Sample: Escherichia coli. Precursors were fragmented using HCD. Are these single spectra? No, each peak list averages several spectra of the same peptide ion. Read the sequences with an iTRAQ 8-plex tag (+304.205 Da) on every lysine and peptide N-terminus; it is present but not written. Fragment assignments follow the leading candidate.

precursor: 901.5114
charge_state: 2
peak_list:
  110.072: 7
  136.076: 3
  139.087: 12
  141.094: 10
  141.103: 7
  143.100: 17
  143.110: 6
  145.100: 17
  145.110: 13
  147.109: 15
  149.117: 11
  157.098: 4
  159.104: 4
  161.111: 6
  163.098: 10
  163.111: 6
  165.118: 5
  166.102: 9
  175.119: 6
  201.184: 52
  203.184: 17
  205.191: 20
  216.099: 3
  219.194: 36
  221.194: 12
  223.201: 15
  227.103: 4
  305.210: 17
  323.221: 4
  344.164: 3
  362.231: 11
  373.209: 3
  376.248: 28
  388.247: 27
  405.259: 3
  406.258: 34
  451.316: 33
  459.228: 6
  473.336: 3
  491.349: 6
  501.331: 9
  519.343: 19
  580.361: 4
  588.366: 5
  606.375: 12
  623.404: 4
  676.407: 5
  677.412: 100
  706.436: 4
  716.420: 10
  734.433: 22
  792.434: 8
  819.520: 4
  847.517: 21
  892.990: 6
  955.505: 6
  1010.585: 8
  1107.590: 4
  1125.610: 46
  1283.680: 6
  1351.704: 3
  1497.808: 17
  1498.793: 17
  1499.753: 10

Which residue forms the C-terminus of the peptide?
K = lysine.

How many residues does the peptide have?
10 amino acid residues.

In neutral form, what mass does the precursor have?
1801.008 Da, the result of (m/z minus 1.00728) times 2.

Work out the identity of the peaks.
451.316 y1, 580.361 y2, 677.412 y3, 792.434 y4, 955.505 y5, 1283.680 y8, 406.258 b1, 519.343 b2, 606.375 b3, 734.433 b4, 847.517 b5, 1010.585 b6, 1125.610 b7, 1351.704 b9, 501.331 b2-18, 588.366 b3-18, 716.420 b4-18, 1107.590 b7-18, 491.349 a2, 706.436 a4, 819.520 a5, 892.990 precursor-17^2, 216.099 internal-SQ, 227.103 internal-PE, 136.076 imm Y, 305.210 intact tag

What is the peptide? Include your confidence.
  TISQLYDPEK [99%]